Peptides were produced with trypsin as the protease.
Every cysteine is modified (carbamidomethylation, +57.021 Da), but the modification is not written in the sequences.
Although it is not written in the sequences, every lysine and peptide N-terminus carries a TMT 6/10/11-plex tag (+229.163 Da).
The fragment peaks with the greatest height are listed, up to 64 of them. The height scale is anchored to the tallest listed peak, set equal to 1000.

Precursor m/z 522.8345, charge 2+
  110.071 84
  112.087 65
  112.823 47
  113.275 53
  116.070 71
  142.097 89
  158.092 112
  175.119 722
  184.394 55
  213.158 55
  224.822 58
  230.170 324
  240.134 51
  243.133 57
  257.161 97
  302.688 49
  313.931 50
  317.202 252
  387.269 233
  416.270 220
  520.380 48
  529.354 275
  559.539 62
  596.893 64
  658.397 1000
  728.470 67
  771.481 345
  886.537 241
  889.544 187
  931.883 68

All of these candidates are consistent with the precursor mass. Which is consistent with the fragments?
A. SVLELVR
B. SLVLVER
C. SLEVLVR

A = SVLELVR. Matching b and y ions: 8 for A, 4 for B and 6 for C.

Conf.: very high
Peaks accounted for:
mz,ion
112.09,imm. R-NH3
158.09,y1-NH3
175.12,y1
213.16,int(VL)
230.17,tag ion
243.13,int(LE)
257.16,y2-NH3
317.20,b1
387.27,y3
416.27,b2
529.35,b3
658.40,b4
728.47,y6
771.48,b5